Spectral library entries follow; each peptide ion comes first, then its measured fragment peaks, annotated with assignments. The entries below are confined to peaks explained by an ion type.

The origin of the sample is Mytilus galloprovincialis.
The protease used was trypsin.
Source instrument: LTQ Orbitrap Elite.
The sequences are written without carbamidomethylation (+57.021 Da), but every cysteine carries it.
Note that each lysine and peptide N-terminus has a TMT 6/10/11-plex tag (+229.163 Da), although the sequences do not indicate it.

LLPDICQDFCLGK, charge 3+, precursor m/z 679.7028
120.081,26.3[imm. F] 133.043,11.6[imm. C(cam)] 230.170,22.3[tag ion]
315.259,10.6[a1] 433.295,43.5[y2] 456.338,34.3[b2]
546.383,23.8[y3] 668.419,100.0[b4] 706.409,24.8[y4]
781.493,36.6[b5] 853.477,18.0[y5]
Chance of being right: 99%

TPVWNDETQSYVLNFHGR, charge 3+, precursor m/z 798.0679
101.071,9.4[imm. Q] 110.071,18.1[imm. H] 120.081,9.1[imm. F]
136.076,22.4[imm. Y] 175.119,11.6[y1] 230.170,62.5[tag ion]
232.140,7.6[y2] 245.077,9.6[internal-DE] 331.218,26.0[b1]
352.172,9.2[y3-NH3] 416.156,7.8[internal-WND] 499.344,24.3[a3]
527.340,100.0[b3] 613.281,8.1[y5-NH3] 630.311,18.5[y5]
685.418,12.5[a4] 713.420,51.1[b4] 743.393,44.9[y6]
842.462,36.4[y7] 942.486,29.8[b6] 1005.523,30.9[y8]
1071.523,17.2[b7] 1092.556,51.9[y9] 1203.591,13.1[y10-NH3]
1220.607,22.9[y10] 1321.657,29.8[y11]
Chance of being right: 99%

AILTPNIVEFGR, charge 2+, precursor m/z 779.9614
120.081,16.0[imm. F] 158.093,9.6[y1-NH3] 175.119,29.6[y1]
184.108,6.0[internal-PN-CO] 212.103,32.8[internal-PN] 215.113,9.3[y2-NH3]
230.170,100.0[tag ion] 232.140,10.0[y2] 273.212,44.0[a1]
301.207,99.8[b1] 313.150,5.9[internal-TPN] 325.187,31.1[internal-PNI]
362.182,10.8[y3-NH3] 379.208,41.6[y3] 386.296,30.7[a2]
414.291,68.5[b2] 424.254,6.8[internal-PNIV] 499.379,6.9[a3]
508.250,11.0[y4] 527.375,62.6[b3] 553.297,11.7[internal-PNIVE]
600.426,8.3[a4] 607.320,19.5[y5] 610.412,9.9[b4-H2O]
628.422,81.2[b4] 720.401,7.1[y6] 817.416,11.2[y7-NH3]
834.443,11.9[y7] 839.518,93.9[b6] 914.466,17.2[y8-NH3]
924.606,8.5[a7] 931.499,98.5[y8] 952.598,18.9[b7]
1032.545,38.7[y9] 1051.666,6.7[b8] 1145.630,79.7[y10]
1258.714,74.3[y11]
Chance of being right: 99%

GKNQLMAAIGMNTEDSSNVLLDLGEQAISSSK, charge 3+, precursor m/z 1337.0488
230.170,38.3[tag ion] 463.306,20.6[y2] 550.340,29.9[y3]
637.368,73.9[y4] 750.453,23.9[y5] 821.492,39.3[y6]
886.544,27.1[b4] 949.547,45.0[y7] 999.626,38.0[b5]
1130.662,87.9[b6] 1135.607,100.0[y9] 1201.699,71.0[b7]
1248.688,51.1[y10] 1272.739,67.8[b8] 1363.711,45.5[y11]
1385.824,50.5[b9] 1476.793,42.3[y12] 1573.884,34.2[b11]
1589.878,45.1[y13]
Chance of being right: 99%

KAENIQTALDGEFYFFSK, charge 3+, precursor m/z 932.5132
101.070,19.9[imm. Q] 120.081,57.2[imm. F] 136.076,34.9[imm. Y]
230.170,100.0[tag ion] 302.099,27.8[internal-DGE] 376.276,49.2[y1]
451.280,14.7[b4++] 463.309,80.3[y2] 610.377,90.8[y3]
757.443,93.3[y4] 787.506,39.3[b3] 901.550,86.8[b4]
920.506,69.8[y5] 1014.630,44.7[b5] 1067.577,56.1[y6]
1142.693,51.0[b6] 1243.729,32.5[b7] 1253.630,44.0[y8]
1368.653,26.4[y9] 1542.891,20.7[b10]
Chance of being right: 98%